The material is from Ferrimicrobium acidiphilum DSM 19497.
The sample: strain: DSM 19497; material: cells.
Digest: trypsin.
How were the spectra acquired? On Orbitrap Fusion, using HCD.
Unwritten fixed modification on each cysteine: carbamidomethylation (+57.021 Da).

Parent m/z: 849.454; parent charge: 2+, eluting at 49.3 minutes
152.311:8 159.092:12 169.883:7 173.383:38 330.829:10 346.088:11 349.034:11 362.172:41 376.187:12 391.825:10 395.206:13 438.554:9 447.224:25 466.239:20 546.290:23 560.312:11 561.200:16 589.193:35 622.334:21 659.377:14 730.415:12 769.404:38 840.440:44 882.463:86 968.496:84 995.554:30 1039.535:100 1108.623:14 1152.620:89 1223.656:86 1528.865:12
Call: VDFIALAQAFGVAGYR
Assignment confidence: high, 99%
Modifications: none; Intensity explained: 66%; Cleavages seen: 10 of 15; Measured neutral mass: 1696.893 Da; Order taken from the database: V1-F3, G11-V12, G14-R16
Annotation:
152.311 8 ?
159.092 12 ?
169.883 7 ?
173.383 38 ?
330.829 10 ?
346.088 11 ?
349.034 11 ?
362.172 41 b3
376.187 12 int DFI
391.825 10 ?
395.206 13 y3
438.554 9 ?
447.224 25 int DFIA
466.239 20 y4
546.290 23 b5
560.312 11 ?
561.200 16 ?
589.193 35 ?
622.334 21 y6
659.377 14 b6
730.415 12 b7
769.404 38 y7
840.440 44 y8
882.463 86 ?
968.496 84 y9
995.554 30 ?
1039.535 100 y10
1108.623 14 ?
1152.620 89 y11
1223.656 86 y12
1528.865 12 ?